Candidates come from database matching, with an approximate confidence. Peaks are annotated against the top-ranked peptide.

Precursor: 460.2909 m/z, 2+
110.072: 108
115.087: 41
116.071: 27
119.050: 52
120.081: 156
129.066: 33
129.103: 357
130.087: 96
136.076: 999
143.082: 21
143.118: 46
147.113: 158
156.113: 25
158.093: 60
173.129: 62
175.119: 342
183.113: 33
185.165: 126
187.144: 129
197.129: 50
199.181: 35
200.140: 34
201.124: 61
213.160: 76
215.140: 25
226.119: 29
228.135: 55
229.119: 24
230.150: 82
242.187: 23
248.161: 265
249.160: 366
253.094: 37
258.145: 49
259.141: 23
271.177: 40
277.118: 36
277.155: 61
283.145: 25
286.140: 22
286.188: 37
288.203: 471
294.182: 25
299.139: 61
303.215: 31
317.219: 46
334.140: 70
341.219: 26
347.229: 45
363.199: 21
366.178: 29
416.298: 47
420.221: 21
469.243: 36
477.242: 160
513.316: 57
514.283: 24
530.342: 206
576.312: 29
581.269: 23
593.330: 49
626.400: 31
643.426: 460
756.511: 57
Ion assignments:
136.076	Imm-Y
158.093	y_1-NH3
175.119	y_1
200.140	IN-CO internal
228.135	IN internal
242.187	LK internal
249.160	a_2
277.155	b_2
286.188	y_2-NH3
303.215	y_2
341.219	IIN internal
416.298	y_3
513.316	y_4-NH3
530.342	y_4
626.400	y_5-NH3
643.426	y_5
756.511	y_6
Sequence: YIINLKR
Assignment confidence: high
Other candidates: n/a
PTMs: none
Elemental formula: C43H74N12O10
Calculated monoisotopic mass: 918.5651 Da
Error: +2.3 ppm
Matched intensity: 46%
Bond coverage: 6 of 6
Measured neutral mass: 918.567 Da

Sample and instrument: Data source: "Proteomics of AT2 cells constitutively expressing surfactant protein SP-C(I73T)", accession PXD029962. Sample: Mus musculus. Recorded for this sample: strain: C57BL/6J; material: isolated lung alveolar type 2 cells; genotype: wild type (WT/CreERT). Protein cleavage by trypsin. Fragment spectra were generated by HCD and measured on Q Exactive HF.